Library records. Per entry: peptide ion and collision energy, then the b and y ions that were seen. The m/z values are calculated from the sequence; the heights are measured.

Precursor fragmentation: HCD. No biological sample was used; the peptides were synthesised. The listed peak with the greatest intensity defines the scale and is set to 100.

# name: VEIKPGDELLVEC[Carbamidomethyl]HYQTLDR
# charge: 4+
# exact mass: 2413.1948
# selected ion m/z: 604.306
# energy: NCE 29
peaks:
1433.684(3) [y11+],
1320.600(4) [y10+],
1221.532(12) [y9+],
1094.609(6) [b10+],
1092.489(11) [y8+],
1037.007(3) [y17++],
981.525(30) [b9+],
972.960(85) [y16++],
932.458(13) [y7+],
924.433(5) [y15++],
895.923(2) [y14++],
868.441(44) [b8+],
838.409(3) [y13++],
795.400(25) [y6+],
773.888(13) [y12++],
772.383(15) [y19+++],
739.398(6) [b7+],
729.369(11) [y18+++],
717.346(69) [y11++],
691.674(24) [y17+++],
660.804(100) [y10++],
648.976(30) [y16+++],
632.336(17) [y5+],
611.269(43) [y9++],
546.748(33) [y8++],
504.278(12) [y4+],
491.266(6) [b9++],
478.566(4) [y11+++],
470.297(2) [b4+],
466.733(13) [y7++],
440.872(3) [y10+++],
434.724(8) [b8++],
403.230(4) [y3+],
398.203(2) [y6++],
370.203(2) [b7++],
342.202(5) [b3+],
290.146(3) [y2+],
229.118(44) [b2+],
175.119(17) [y1+]

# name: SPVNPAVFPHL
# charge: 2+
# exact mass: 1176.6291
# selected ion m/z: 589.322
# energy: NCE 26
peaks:
993.552(14) [y9+],
909.483(3) [b9+],
894.483(40) [y8+],
812.430(8) [b8+],
780.440(100) [y7+],
683.388(8) [y6+],
665.362(10) [b7+],
612.350(9) [y5+],
566.293(4) [b6+],
545.806(18) [y10++],
523.775(18) [b10++],
513.282(28) [y4+],
497.279(2) [y9++],
495.256(2) [b5+],
447.745(9) [y8++],
398.203(59) [b4+],
390.724(19) [y7++],
366.214(48) [y3+],
284.160(30) [b3+],
269.161(16) [y2+],
185.092(27) [b2+]

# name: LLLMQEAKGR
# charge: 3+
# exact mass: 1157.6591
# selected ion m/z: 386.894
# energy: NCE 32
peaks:
932.498(3) [y8+],
819.414(53) [y7+],
688.374(100) [y6+],
560.315(78) [y5+],
523.295(7) [y9++],
466.753(32) [y8++],
431.272(47) [y4+],
410.211(60) [y7++],
360.235(16) [y3+],
344.690(17) [y6++],
232.140(20) [y2+],
227.175(37) [b2+],
216.140(5) [y4++],
175.119(18) [y1+]

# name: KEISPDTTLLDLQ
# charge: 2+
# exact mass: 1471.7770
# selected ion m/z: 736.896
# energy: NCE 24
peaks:
1326.715(56) [b12+],
1213.631(94) [b11+],
1098.604(39) [b10+],
1015.531(11) [y9+],
985.520(35) [b9+],
872.436(17) [b8+],
771.388(9) [b7+],
663.861(52) [b12++],
607.319(100) [b11++],
549.806(18) [b10++],
493.264(17) [b9++],
458.261(27) [b4+],
375.187(5) [y3+],
371.229(19) [b3+],
260.160(16) [y2+],
147.076(77) [y1+]

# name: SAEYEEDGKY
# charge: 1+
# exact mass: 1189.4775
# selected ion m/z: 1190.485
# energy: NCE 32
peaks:
903.373(8) [y7+],
740.310(16) [y6+],
709.268(7) [b6+],
611.267(21) [y5+],
580.225(16) [b5+],
482.225(30) [y4+],
451.182(24) [b4+],
367.198(31) [y3+],
310.176(21) [y2+],
288.119(100) [b3+],
159.076(42) [b2+]

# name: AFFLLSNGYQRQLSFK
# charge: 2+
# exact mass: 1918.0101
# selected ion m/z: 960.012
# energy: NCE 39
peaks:
1553.844(11) [y13+],
1440.759(37) [y12+],
1327.675(68) [y11+],
1297.669(5) [b11+],
1240.643(22) [y10+],
1126.600(20) [y9+],
906.516(6) [y7+],
778.457(9) [y6+],
720.883(4) [y12++],
494.297(5) [y4+],
479.265(15) [b4+],
381.213(12) [y3+],
366.181(84) [b3+],
294.181(12) [y2+],
219.113(100) [b2+],
147.113(25) [y1+]

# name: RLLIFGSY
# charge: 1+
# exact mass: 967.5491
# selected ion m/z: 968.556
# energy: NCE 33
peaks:
787.482(100) [b7+],
700.450(50) [b6+],
643.429(64) [b5+],
586.287(32) [y5+],
496.361(66) [b4+],
473.203(39) [y4+],
383.277(50) [b3+],
326.135(27) [y3+],
270.192(41) [b2+],
269.113(34) [y2+]

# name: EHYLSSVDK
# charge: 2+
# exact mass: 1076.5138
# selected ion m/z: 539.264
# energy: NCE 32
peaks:
811.420(61) [y7+],
717.320(1) [b6+],
648.356(35) [y6+],
630.288(1) [b5+],
543.256(5) [b4+],
535.272(41) [y5+],
474.743(43) [y8++],
448.240(16) [y4+],
430.172(37) [b3+],
361.208(12) [y3+],
267.109(100) [b2+],
262.140(57) [y2+],
147.113(33) [y1+]

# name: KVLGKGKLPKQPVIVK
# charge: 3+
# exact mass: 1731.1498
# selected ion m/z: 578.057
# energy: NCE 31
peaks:
1206.793(2) [y11+],
1177.778(2) [b11+],
1021.677(6) [y9+],
908.593(34) [y8+],
824.572(12) [b8+],
811.540(3) [y7+],
802.535(41) [y15++],
793.529(23) [b15++],
753.000(100) [y14++],
743.995(33) [b14++],
711.488(5) [b7+],
696.458(43) [y13++],
687.453(14) [b13++],
683.445(7) [y6+],
667.948(6) [y12++],
603.900(8) [y11++],
589.393(10) [b11++],
583.393(2) [b6+],
575.390(2) [y10++],
555.386(18) [y5+],
526.371(8) [b5+],
525.363(10) [b10++],
511.342(5) [y9++],
461.316(3) [b9++],
454.800(30) [y8++],
412.789(12) [b8++],
406.274(2) [y7++],
398.276(2) [b4+],
359.265(7) [y3+],
341.255(9) [b3+],
246.181(22) [y2+],
228.171(14) [b2+],
147.113(34) [y1+]

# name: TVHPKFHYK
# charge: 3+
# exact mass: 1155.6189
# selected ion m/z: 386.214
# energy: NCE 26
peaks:
819.451(74) [y6+],
722.398(16) [y5+],
594.303(25) [y4+],
528.293(18) [y8++],
478.759(100) [y7++],
447.235(12) [y3+],
424.232(4) [b7++],
410.229(80) [y6++],
338.182(23) [b3+],
310.176(25) [y2+],
297.655(6) [y4++],
201.123(18) [b2+],
147.113(20) [y1+]

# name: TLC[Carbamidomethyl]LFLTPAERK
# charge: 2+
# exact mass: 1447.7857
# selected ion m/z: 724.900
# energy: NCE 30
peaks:
1302.688(1) [b11+],
1234.661(33) [y10+],
1074.631(46) [y9+],
961.547(100) [y8+],
849.454(1) [b7+],
814.478(80) [y7+],
748.406(5) [b6+],
701.394(81) [y6+],
674.376(8) [y11++],
635.322(12) [b5+],
617.834(49) [y10++],
600.346(79) [y5+],
537.819(2) [y9++],
503.294(1) [y4+],
488.254(19) [b4+],
481.277(4) [y8++],
375.170(47) [b3+],
303.214(6) [y2+],
215.139(21) [b2+],
147.113(7) [y1+]

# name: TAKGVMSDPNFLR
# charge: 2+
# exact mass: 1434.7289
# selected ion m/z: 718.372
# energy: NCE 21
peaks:
1135.556(50) [y10+],
979.467(50) [y8+],
848.426(25) [y7+],
790.376(62) [b8+],
646.367(100) [y5+],
632.329(75) [y11++],
588.317(12) [b6+],
457.277(38) [b5+]

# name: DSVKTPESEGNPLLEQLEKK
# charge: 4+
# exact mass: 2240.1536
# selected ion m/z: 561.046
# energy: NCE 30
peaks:
1097.656(15) [y9+],
1030.469(2) [b10+],
1000.604(4) [y8+],
906.473(18) [y16++],
887.520(22) [y7+],
855.949(32) [y15++],
844.405(5) [b8+],
807.423(7) [y14++],
774.436(19) [y6+],
757.373(14) [b7+],
742.901(100) [y13++],
709.383(7) [y19+++],
699.385(22) [y12++],
680.372(21) [y18+++],
647.349(30) [y17+++],
645.393(7) [y5+],
634.864(66) [y11++],
628.330(6) [b6+],
606.353(11) [y10++],
604.651(7) [y16+++],
570.968(14) [y15+++],
549.332(68) [y9++],
531.277(28) [b5+],
517.334(5) [y4+],
500.806(2) [y8++],
495.603(5) [y13+++],
444.263(5) [y7++],
430.230(10) [b4+],
422.706(2) [b8++],
404.250(6) [y3+],
379.190(4) [b7++],
366.557(6) [y9+++],
314.669(2) [b6++],
302.135(4) [b3+],
275.208(14) [y2+],
203.066(34) [b2+],
147.113(8) [y1+]

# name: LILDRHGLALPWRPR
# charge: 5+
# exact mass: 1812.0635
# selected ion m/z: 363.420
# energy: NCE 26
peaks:
805.468(3) [b7+],
711.405(6) [y5+],
614.352(2) [y4+],
601.849(5) [y10++],
533.319(16) [y9++],
529.639(100) [y13+++],
504.809(5) [y8++],
495.298(12) [b9++],
491.944(61) [y12+++],
459.780(11) [b8++],
455.286(1) [b4+],
453.602(13) [y11+++],
448.267(22) [y7++],
412.748(10) [y6++],
403.238(12) [b7++],
356.206(77) [y5++],
307.680(4) [y4++],
306.855(2) [b8+++],
272.172(4) [y2+],
237.806(4) [y5+++],
227.175(6) [b2+],
175.119(3) [y1+]